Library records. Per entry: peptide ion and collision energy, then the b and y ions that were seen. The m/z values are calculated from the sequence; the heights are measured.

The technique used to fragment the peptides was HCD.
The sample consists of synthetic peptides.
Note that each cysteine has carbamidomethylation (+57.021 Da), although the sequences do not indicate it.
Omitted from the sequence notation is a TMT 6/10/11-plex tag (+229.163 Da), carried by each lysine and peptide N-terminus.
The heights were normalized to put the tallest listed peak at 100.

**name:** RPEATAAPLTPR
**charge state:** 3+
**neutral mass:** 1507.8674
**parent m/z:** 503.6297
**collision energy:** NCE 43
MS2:
- 175.119 <30> y1
- 193.639 <7> b1(2+)
- 242.166 <2> b2(2+)
- 272.172 <29> y2
- 292.182 <23> y5(2+)
- 306.687 <34> b3(2+)
- 327.700 <1> y6(2+)
- 342.206 <6> b4(2+)
- 373.219 <22> y3
- 386.271 <12> b1
- 392.729 <29> b5(2+)
- 413.743 <2> y8(2+)
- 428.248 <47> b6(2+)
- 449.261 <1> y9(2+)
- 463.766 <100> b7(2+)
- 486.303 <25> y4
- 512.293 <22> b8(2+)
- 568.835 <9> b9(2+)
- 583.356 <56> y5
- 612.367 <4> b3
- 619.359 <2> b10(2+)
- 654.393 <13> y6
- 667.885 <1> b11(2+)
- 683.404 <2> b4
- 725.430 <11> y7
- 784.451 <6> b5
- 826.478 <5> y8
- 855.489 <8> b6
- 897.515 <5> y9
- 926.526 <13> b7
- 1123.611 <5> y11

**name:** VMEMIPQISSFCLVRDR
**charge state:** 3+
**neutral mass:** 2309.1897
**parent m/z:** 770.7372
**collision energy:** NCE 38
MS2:
- 175.119 <56> y1
- 290.146 <7> y2
- 329.239 <27> b1
- 329.703 <4> y5(2+)
- 409.719 <4> y6(2+)
- 460.279 <13> b2
- 483.253 <4> y7(2+)
- 526.769 <4> y8(2+)
- 570.285 <5> y9(2+)
- 589.322 <58> b3
- 626.827 <4> y10(2+)
- 720.362 <100> b4
- 739.383 <40> y12(2+)
- 795.925 <4> y13(2+)
- 818.430 <2> y6
- 833.446 <75> b5
- 861.445 <5> y14(2+)
- 925.966 <4> y15(2+)
- 991.486 <15> y16(2+)
- 1052.531 <2> y8
- 1058.558 <9> b7
- 1068.546 <15> b16(2+)
- 1139.563 <5> y9
- 1477.758 <4> y12

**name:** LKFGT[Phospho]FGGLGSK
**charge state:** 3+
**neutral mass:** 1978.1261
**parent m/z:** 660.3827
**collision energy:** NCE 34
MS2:
- 317.210 <4> y4(2+)
- 343.254 <31> b1
- 350.760 <28> b2(2+)
- 376.276 <49> y1
- 424.294 <25> b3(2+)
- 452.805 <36> b4(2+)
- 463.308 <23> y2
- 520.329 <100> y3
- 543.312 <6> b5(2+)
- 633.413 <80> y4
- 645.357 <13> b7(2+)
- 673.867 <10> b8(2+)
- 690.435 <44> y5
- 730.409 <9> b9(2+)
- 747.456 <61> y6
- 818.947 <7> y11(2+)
- 894.525 <63> y7

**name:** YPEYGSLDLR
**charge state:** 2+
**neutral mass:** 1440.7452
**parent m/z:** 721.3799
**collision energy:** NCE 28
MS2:
- 175.119 <8> y1
- 288.203 <100> y2
- 393.234 <35> b1
- 403.230 <1> y3
- 619.329 <6> b3
- 660.367 <1> y6
- 782.392 <2> b4
- 823.431 <4> y7
- 839.414 <2> b5
- 926.446 <2> b6
- 1049.526 <20> y9
- 1154.557 <39> b8
- 1267.641 <2> b9

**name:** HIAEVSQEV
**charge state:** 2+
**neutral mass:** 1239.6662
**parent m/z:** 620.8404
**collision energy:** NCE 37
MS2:
- 118.086 <11> y1
- 247.129 <3> y2
- 340.700 <59> b4(2+)
- 367.229 <43> b1
- 390.234 <18> b5(2+)
- 433.750 <12> b6(2+)
- 480.313 <33> b2
- 497.780 <2> b7(2+)
- 551.350 <31> b3
- 562.301 <1> b8(2+)
- 680.393 <100> b4
- 779.461 <28> b5
- 866.493 <13> b6
- 994.552 <4> b7

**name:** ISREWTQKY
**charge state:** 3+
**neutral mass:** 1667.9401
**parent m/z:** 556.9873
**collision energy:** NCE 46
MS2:
- 182.081 <12> y1
- 293.697 <34> b3(2+)
- 343.254 <82> b1
- 358.219 <16> b4(2+)
- 430.286 <45> b2
- 451.258 <5> b5(2+)
- 539.339 <100> y2
- 565.811 <12> b7(2+)
- 586.387 <9> b3
- 663.854 <9> y8(2+)
- 667.398 <61> y3
- 715.430 <12> b4
- 768.445 <59> y4
- 954.525 <21> y5
- 1002.557 <9> b6
- 1083.567 <11> y6
- 1130.616 <18> b7